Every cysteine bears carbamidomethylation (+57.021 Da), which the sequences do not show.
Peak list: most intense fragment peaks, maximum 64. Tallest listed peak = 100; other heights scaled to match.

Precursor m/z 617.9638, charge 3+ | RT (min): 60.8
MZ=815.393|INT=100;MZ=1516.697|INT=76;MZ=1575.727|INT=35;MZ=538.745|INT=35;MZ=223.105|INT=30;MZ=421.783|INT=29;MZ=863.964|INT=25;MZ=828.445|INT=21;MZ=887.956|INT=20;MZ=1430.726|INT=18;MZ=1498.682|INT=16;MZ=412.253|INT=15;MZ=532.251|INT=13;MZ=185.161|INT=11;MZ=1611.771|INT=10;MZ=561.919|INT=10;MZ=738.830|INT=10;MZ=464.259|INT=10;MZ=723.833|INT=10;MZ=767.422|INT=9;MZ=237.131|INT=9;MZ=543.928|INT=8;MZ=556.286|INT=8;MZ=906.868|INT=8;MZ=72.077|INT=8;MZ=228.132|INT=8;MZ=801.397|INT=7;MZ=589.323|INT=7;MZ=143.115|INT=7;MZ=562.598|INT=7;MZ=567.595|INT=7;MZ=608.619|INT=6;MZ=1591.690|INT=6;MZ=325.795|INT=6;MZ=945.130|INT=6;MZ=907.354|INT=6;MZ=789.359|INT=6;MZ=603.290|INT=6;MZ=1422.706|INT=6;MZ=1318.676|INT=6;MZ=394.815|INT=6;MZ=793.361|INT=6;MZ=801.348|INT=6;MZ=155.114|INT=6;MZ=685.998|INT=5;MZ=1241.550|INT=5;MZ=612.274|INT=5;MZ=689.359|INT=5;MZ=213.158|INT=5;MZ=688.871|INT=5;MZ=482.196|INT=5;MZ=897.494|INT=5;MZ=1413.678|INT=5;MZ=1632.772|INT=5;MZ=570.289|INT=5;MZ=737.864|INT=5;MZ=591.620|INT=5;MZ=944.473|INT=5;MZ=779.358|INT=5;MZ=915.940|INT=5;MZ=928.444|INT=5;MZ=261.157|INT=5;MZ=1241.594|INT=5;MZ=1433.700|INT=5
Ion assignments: y(2) (223.11); y(5) (464.26); b(12)-H2O++ (612.27); b(16)++ (815.39); b(12) (1241.55); b(15)-H2O (1498.68); b(15) (1516.70); b(16)-H2O (1611.77)
Top hit: EEKPKEEDGAAGFGALFG
Posterior probability: 60%
Observed mass: 1850.870 Da

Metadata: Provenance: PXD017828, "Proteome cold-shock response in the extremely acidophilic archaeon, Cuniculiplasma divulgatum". The biological material was derived from Cuniculiplasma divulgatum. Experimental condition: strain: S5 (JCM 30642T); material: cells; medium: modified DSMZ medium 88. Proteolysis: trypsin.